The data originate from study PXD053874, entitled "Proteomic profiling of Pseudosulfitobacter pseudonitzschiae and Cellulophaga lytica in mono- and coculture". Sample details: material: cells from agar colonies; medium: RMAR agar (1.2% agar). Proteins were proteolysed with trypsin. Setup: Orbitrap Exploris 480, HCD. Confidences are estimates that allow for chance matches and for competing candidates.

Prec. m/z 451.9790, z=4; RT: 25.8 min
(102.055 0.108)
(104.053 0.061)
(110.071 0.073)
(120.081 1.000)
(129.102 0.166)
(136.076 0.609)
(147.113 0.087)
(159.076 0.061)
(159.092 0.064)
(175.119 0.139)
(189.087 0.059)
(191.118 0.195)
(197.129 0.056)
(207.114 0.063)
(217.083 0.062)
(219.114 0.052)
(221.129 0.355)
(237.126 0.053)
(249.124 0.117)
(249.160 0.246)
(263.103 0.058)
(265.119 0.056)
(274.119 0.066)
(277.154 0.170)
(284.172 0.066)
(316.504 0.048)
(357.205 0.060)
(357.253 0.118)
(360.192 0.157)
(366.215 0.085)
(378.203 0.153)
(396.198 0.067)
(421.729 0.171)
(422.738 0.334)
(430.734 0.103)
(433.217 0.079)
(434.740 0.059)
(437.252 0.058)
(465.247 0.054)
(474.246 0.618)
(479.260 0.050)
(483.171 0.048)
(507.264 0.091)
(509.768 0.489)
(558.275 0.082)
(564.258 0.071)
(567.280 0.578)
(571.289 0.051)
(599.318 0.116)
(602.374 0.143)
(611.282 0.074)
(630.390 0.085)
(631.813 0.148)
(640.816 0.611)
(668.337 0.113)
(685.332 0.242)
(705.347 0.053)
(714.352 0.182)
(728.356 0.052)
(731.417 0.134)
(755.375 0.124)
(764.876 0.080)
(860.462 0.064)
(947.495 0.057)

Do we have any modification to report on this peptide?
None.

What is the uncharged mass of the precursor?
1803.887 Da = 4 × (m/z − 1.00728).

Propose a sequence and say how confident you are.
LYTFFDASEEKGNKR - 0.99

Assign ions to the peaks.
{"E immonium": 102.055, "F immonium": 120.081, "Y immonium": 136.076, "int AS": 159.076, "y1": 175.119, "int SE-CO": 189.087, "int SE": 217.083, "int TF-CO": 221.129, "int YT-CO": 237.126, "int TF": 249.124, "a2": 249.160, "int FD": 263.103, "int YT": 265.119, "b2": 277.154, "y8+++": 316.504, "y6-H2O++": 357.205, "b3-H2O": 360.192, "y6++": 366.215, "b3": 378.203, "y7-H2O++": 421.729, "y7++": 430.734, "y8-H2O++": 465.247, "y8++": 474.246, "b4-H2O": 507.264, "y9++": 509.768, "y10-H2O++": 558.275, "y10++": 567.280, "y5": 602.374, "y11-H2O++": 631.813, "y11++": 640.816, "y12-H2O++": 705.347, "y12++": 714.352, "y6": 731.417, "y13++": 764.876, "y7": 860.462, "y8": 947.495}